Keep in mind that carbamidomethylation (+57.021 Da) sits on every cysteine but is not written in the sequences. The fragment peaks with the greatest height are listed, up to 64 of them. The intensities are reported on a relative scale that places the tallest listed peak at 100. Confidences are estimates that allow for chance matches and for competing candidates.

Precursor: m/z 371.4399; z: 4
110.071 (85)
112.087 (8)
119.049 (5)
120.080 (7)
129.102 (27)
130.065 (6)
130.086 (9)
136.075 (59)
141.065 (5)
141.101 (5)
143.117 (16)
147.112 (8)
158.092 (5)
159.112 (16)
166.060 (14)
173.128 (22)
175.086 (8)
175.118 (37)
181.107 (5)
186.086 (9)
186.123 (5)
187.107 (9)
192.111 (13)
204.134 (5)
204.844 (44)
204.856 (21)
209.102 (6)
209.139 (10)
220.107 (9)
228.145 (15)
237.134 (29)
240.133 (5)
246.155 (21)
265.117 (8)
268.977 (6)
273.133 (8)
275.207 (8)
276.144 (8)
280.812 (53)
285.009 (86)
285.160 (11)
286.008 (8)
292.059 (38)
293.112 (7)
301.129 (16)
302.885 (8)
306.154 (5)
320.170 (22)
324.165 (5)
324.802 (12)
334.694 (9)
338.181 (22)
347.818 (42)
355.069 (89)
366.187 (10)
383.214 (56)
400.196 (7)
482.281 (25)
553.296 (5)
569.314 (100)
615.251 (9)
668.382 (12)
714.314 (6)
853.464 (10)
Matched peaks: 175.118 [y_1 +R], 246.155 [y_2 +A], 383.214 [y_3 +H], 192.111 [y_3^2+], 482.281 [y_4 +V], 569.314 [y_5 +S], 285.160 [y_5^2+], 668.382 [y_6 +V], 334.694 [y_6^2+], 853.464 [y_9 +GGA], 338.181 [b_3 +TVH], 158.092 [y_1-NH3], 228.145 [y_2-H2O], 366.187 [y_3-NH3], 320.170 [b_3-H2O], 173.128 [a_2], 159.112 [int. VS-CO], 181.107 [int. HA-CO], 186.086 [int. GGA], 187.107 [int. VS], 209.102 [int. HA], 209.139 [int. VH-CO], 237.134 [int. VH], 265.117 [int. YE-CO], 273.133 [int. HY-CO], 293.112 [int. YE], 301.129 [int. HY], 306.154 [int. SVH-H2O], 324.165 [int. SVH], 400.196 [int. VHY], 110.071 [Imm-H], 112.087 [Imm-R-NH3], 136.075 [Imm-Y]
Best candidate: TVHYEGGAVSVHAR
Match probability: 99%
PTMs: none
Calculated mass: 1481.7375 Da
Precursor mass error: -4.7 ppm
Intensity explained: 54%
Bonds covered: 8 of 13
Source protein: Ryanodine receptor 2 (Ryr2, E9Q401)
Location: 259-272
Observed mass: 1481.730 Da

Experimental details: Sample origin: Mus musculus. Co-immunoprecipitation proteomics from mouse hearts to examine interaction partners of BCKDH complex component DBT and of MCCA in wild type versus mitolnc-deficient mice. Specific antibody pull-downs are compared with IgG control pull-downs, with three biological replicates per group, each analysed as several runs. The sample: genotype: wild type; treatment: IgG control pull-down. Digestion of the proteins employed trypsin. The instrument in this experiment was Q Exactive; ions were fragmented by HCD.